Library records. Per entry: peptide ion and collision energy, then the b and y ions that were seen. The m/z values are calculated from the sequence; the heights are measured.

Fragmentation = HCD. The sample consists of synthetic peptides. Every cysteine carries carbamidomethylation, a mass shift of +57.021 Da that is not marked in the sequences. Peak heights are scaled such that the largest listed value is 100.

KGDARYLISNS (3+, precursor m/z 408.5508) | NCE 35
106.0499/54 (y1)
186.1237/3 (b2)
220.0928/5 (y2)
264.6481/7 (b5^2)
301.1506/9 (b3)
346.1797/25 (b6^2)
372.1878/1 (b4)
402.7218/100 (b7^2)
459.2638/26 (b8^2)
502.7798/6 (b9^2)
528.2889/4 (b5)
559.8013/3 (b10^2)
691.3522/3 (b6)
804.4363/18 (b7)
917.5203/2 (b8)

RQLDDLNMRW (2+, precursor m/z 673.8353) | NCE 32
205.0972/41 (y1)
371.1981/12 (b6^2)
513.2780/65 (b4)
571.7904/47 (b9^2)
628.3049/100 (b5)
719.3657/82 (y5)
741.3890/24 (b6)
834.3927/59 (y6)
855.4319/35 (b7)
949.4196/12 (y7)
986.4724/24 (b8)
1062.5037/12 (y8)
1190.5623/18 (y9)

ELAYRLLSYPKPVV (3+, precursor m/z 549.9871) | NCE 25
118.0863/21 (y1)
217.1547/2 (y2)
243.1339/14 (b2)
270.1812/28 (y5^2)
314.2074/43 (y3)
351.7129/7 (y6^2)
373.7134/1 (b6^2)
430.2554/1 (b7^2)
442.3024/5 (y4)
539.3552/100 (y5)
586.3635/12 (y10^2)
667.8952/26 (y11^2)
702.4185/14 (y6)
703.4138/100 (y12^2)
746.4196/3 (b6)
759.9557/5 (y13^2)
765.9376/4 (b13^2)
789.4505/39 (y7)
859.5036/3 (b7)
902.5346/3 (y8)
946.5356/3 (b8)
1109.5990/2 (b9)

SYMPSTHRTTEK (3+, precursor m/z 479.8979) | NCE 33
147.1128/7 (y1)
251.1026/31 (b2)
276.1554/1 (y2)
377.2031/2 (y3)
386.2090/2 (y6^2)
436.7329/6 (y7^2)
478.2508/2 (y4)
480.2489/16 (y8^2)
528.7753/100 (y9^2)
594.2955/38 (y10^2)
634.3519/3 (y5)
675.8271/2 (y11^2)
771.4108/6 (y6)
872.4584/7 (y7)
959.4905/13 (y8)
1056.5432/6 (y9)

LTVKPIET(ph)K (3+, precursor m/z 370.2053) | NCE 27
147.1128/41 (y1)
215.1390/30 (b2)
398.2042/8 (y6^2)
457.1694/7 (y3)
498.2623/13 (y8^2)
539.3552/6 (b5)
570.2535/6 (y4)
667.3062/100 (y5)

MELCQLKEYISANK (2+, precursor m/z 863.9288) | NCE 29
147.1128/29 (y1)
261.0904/100 (b2)
261.1557/67 (y2)
332.1928/33 (y3)
374.1744/38 (b3)
419.2249/92 (y4)
532.3090/25 (y5)
534.2051/17 (b4)
598.2780/8 (b9^2)
662.2637/21 (b5)
677.3452/54 (y11^2)
695.3723/29 (y6)
733.8872/92 (y12^2)
775.3477/29 (b6)
798.4085/25 (y13^2)
824.4149/42 (y7)
952.5098/58 (y8)
1032.4852/33 (b8)
1065.5939/42 (y9)
1193.6525/29 (y10)
1195.5486/29 (b9)
1308.6327/33 (b10)
1353.6831/33 (y11)
1395.6647/8 (b11)
1466.7672/17 (y12)
1580.7448/8 (b13)

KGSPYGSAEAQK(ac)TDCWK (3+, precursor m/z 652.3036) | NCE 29
147.1128/25 (y1)
273.1557/4 (b3)
333.1921/16 (y2)
339.1663/4 (b7^2)
439.2061/6 (b9^2)
440.2051/18 (y6^2)
474.7247/4 (b10^2)
493.2228/26 (y3)
504.2344/4 (y7^2)
533.2719/6 (b5)
539.7529/5 (y8^2)
590.2933/12 (b6)
608.2497/38 (y4)
623.8068/11 (b12^2)
677.3253/23 (b7)
709.2974/100 (y5)
748.3624/44 (b8)
877.4050/71 (b9)
879.4029/90 (y6)
948.4421/29 (b10)
1007.4615/21 (y7)
1076.5007/19 (b11)
1078.4987/20 (y8)

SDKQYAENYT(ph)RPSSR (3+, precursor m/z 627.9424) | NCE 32
175.1190/32 (y1)
301.6721/43 (y5^2)
331.1612/50 (b3)
446.2358/62 (y4)
459.2198/86 (b4)
622.2831/50 (b5)
630.7721/53 (y10^2)
712.3037/100 (y11^2)
776.3330/23 (y12^2)

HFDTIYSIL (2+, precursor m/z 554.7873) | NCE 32
132.1019/60 (y1)
245.1860/24 (y2)
285.1346/24 (b2)
400.1616/8 (b3)
501.2092/41 (b4)
614.2933/100 (b5)
777.3566/40 (b6)
864.3887/53 (b7)

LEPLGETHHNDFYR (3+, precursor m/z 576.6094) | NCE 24
243.1339/22 (b2)
426.1934/2 (y6^2)
485.2507/1 (y3)
545.2466/1 (y8^2)
638.2787/18 (y10^2)
694.8207/9 (y11^2)
714.3206/1 (y5)
743.3471/100 (y12^2)
807.8684/1 (y13^2)
851.3795/1 (y6)

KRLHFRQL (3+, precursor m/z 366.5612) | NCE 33
132.1019/9 (y1)
260.1605/8 (y2)
268.1768/71 (b4^2)
285.2033/7 (b2)
341.7110/5 (b5^2)
350.6981/14 (y5^2)
398.2874/3 (b3)
407.2401/5 (y6^2)
416.2616/28 (y3)
419.7616/13 (b6^2)
483.7909/3 (b7^2)
485.2907/19 (y7^2)
535.3463/8 (b4)
563.3300/100 (y4)
682.4147/5 (b5)
700.3889/13 (y5)
813.4730/3 (y6)

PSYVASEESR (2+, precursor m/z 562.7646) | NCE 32
175.1190/8 (y1)
185.0921/36 (b2)
262.1510/14 (y2)
348.1554/36 (b3)
391.1936/7 (y3)
447.2238/13 (b4)
518.2609/3 (b5)
520.2361/6 (y4)
607.2682/35 (y5)
678.3053/100 (y6)
734.3356/2 (b7)
777.3737/56 (y7)
940.4371/65 (y8)
1027.4691/67 (y9)

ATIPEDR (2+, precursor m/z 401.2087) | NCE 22
173.0921/9 (b2)
175.1190/2 (y1)
258.6243/17 (y4^2)
286.1761/2 (b3)
290.1459/3 (y2)
315.1663/16 (y5^2)
419.1885/1 (y3)
516.2413/100 (y4)
629.3253/14 (y5)